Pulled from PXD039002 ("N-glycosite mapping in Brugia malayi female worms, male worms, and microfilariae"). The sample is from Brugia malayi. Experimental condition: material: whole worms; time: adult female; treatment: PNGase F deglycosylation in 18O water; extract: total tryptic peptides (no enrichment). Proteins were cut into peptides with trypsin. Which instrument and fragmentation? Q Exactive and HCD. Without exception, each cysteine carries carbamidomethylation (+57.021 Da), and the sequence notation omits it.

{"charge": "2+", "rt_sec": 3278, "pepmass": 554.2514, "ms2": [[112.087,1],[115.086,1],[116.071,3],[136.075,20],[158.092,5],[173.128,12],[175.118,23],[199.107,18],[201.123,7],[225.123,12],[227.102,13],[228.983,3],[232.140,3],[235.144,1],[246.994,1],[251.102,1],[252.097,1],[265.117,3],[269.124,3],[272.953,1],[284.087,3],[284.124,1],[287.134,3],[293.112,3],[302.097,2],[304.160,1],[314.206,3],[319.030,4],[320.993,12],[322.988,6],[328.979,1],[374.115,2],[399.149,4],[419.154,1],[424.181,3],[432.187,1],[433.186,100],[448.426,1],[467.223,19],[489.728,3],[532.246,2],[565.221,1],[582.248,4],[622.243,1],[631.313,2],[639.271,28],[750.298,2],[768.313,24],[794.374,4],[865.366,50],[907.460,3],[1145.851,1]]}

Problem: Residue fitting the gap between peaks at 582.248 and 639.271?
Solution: That is a gap of 57.023, so it matches glycine (G) (residue mass 57.021).

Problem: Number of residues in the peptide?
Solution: A total of 9 residues.

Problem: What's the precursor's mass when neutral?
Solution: The value is 1106.488 Da, the product of (m/z − 1.00728) and 2.

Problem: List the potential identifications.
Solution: (+42.01)-SIPEGDYER - 99%

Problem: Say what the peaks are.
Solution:
175.118 y_1
304.160 y_2
467.223 y_3
582.248 y_4
639.271 y_5
768.313 y_6
865.366 y_7
433.186 y_7++
489.728 y_8++
158.092 y_1-NH3
287.134 y_2-NH3
565.221 y_4-NH3
622.243 y_5-NH3
750.298 y_6-H2O
424.181 y_7-H2O++
225.123 b_2-H2O
199.107 internal PE-CO
227.102 internal PE
265.117 internal YE-CO
284.087 internal EGD-H2O
284.124 internal PEG
293.112 internal YE
302.097 internal EGD
399.149 internal PEGD
112.087 imm(R-NH3)
136.075 imm(Y)

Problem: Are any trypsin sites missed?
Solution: None.

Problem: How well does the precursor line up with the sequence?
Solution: The calculated value is m/z 554.2513, and the resulting error is +0.2 ppm.